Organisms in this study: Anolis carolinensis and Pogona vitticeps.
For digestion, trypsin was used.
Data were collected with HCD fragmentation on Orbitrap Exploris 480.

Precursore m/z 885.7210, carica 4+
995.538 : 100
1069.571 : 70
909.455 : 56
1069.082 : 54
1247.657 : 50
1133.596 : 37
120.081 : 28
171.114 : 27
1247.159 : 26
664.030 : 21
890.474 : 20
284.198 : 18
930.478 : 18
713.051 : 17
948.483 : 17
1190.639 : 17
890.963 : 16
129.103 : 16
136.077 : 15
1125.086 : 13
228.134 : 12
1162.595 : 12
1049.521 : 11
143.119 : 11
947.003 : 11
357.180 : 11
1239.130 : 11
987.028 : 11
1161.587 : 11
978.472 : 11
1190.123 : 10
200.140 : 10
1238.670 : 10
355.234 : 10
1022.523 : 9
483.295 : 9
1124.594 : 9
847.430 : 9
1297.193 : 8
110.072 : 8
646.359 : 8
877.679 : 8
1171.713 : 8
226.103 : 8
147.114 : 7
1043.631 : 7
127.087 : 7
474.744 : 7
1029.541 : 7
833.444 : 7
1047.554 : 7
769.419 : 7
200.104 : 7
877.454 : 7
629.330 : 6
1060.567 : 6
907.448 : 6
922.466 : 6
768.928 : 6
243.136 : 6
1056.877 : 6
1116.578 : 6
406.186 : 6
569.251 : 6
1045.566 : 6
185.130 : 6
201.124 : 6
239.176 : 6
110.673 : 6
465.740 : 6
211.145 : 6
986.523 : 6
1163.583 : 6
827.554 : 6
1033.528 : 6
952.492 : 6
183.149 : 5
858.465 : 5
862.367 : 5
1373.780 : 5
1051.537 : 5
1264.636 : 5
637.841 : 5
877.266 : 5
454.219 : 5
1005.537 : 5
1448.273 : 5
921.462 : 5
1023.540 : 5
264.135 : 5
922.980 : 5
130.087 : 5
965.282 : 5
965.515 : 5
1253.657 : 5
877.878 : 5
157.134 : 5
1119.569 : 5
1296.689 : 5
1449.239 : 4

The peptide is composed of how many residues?
Number of residues: 31.

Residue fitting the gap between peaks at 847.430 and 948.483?
The distance between the peaks is 101.053, which fits the residue mass of threonine (T), 101.048.

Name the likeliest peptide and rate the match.
VALAQYSNTVNLEFPLNEYSDKTDVIRAIQK
Match confidence: confident

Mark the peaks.
m/z 120.081: imm(F)
m/z 129.103: y1-H2O
m/z 130.087: y1-NH3
m/z 136.077: imm(Y)
m/z 143.119: a2
m/z 147.114: y1
m/z 157.134: int. AL-CO
m/z 171.114: b2
m/z 183.149: int. PL-CO
m/z 185.130: int. AL
m/z 200.104: int. AQ
m/z 200.140: int. NL-CO
m/z 201.124: int. TV
m/z 211.145: int. PL
m/z 228.134: int. NL
m/z 243.136: int. LE
m/z 284.198: b3
m/z 355.234: b4
m/z 357.180: int. NLE
m/z 483.295: b5
m/z 629.330: b6-NH3
m/z 646.359: b6
m/z 664.030: y17+++
m/z 713.051: y18+++
m/z 768.928: y13++
m/z 827.554: y7
m/z 833.444: y14++
m/z 847.430: b8
m/z 890.474: y15++
m/z 930.478: b9-H2O
m/z 947.003: y16++
m/z 948.483: b9
m/z 965.515: y25+++
m/z 986.523: y17-H2O++
m/z 987.028: y17-NH3++
m/z 995.538: y17++
m/z 1029.541: b10-H2O
m/z 1043.631: y9
m/z 1047.554: b10
m/z 1051.537: b28+++
m/z 1060.567: y18-NH3++
m/z 1069.082: y18++
m/z 1124.594: y19-H2O++
m/z 1125.086: y19-NH3++
m/z 1133.596: y19++
m/z 1161.587: b11
m/z 1162.595: b11 13C
m/z 1171.713: y10
m/z 1190.123: y20++
m/z 1247.159: y21++
m/z 1247.657: y21++ 13C
m/z 1296.689: y22++
m/z 1297.193: y22++ 13C
m/z 1373.780: y12

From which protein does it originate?
Collagen alpha-3(VI) chain isoform X2 (COL6A3, A0A6J0UD58, Pogona vitticeps), residues 1072 to 1102.